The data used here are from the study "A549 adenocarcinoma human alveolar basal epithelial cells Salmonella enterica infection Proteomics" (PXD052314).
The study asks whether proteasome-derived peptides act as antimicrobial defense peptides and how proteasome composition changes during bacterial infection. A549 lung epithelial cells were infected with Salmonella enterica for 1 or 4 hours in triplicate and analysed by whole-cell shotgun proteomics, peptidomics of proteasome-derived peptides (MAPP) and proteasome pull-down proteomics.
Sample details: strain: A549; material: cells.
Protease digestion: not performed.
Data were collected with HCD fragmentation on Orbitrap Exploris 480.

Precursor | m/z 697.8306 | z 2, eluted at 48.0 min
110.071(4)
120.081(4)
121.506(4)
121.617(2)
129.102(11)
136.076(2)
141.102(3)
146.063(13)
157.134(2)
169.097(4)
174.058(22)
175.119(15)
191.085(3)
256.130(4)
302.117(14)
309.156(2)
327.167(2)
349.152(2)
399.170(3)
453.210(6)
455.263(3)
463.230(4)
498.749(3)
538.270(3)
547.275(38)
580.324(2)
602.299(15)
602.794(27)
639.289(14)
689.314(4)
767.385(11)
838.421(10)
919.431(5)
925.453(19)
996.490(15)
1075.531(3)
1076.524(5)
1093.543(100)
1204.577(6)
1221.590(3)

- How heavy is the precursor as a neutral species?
  1393.647 Da, where the mass equals 2 times (m/z − 1.00728).

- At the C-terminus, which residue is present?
  It is arginine (R).

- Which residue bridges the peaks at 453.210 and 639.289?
  The interval measures 186.079 and matches tryptophan (W), residue mass 186.079.

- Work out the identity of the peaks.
  175.119	y1+ +R
453.210	y3+ +YD
639.289	y4+ +W
767.385	y5+ +K
838.421	y6+ +A
925.453	y7+ +S
463.230	y7++
996.490	y8+ +A
498.749	y8++
1093.543	y9+ +P
547.275	y9++
174.058	b1+ +[Acetyl]-M
302.117	b2+ +Q
399.170	b3+ +P
1075.531	y9-H2O+
1076.524	y9-NH3+
538.270	y9-H2O++
1204.577	y10-NH3+
602.299	y10-H2O++
602.794	y10-NH3++
146.063	a1+
689.314	prec-NH3++
141.102	int. PA-CO
169.097	int. PA
256.130	int. PAS
327.167	int. PASA
455.263	int. PASAK
136.076	Imm-Y

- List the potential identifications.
  [Acetyl]-MQPASAKWYDR (firm, 99%)

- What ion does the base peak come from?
  m/z 1093.543, ion y9+, the last 9 residues (PASAKWYDR), charge 1+.

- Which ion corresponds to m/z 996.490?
  For m/z 996.490, the assignment is y8+: the last 8 residues (ASAKWYDR), charge 1+.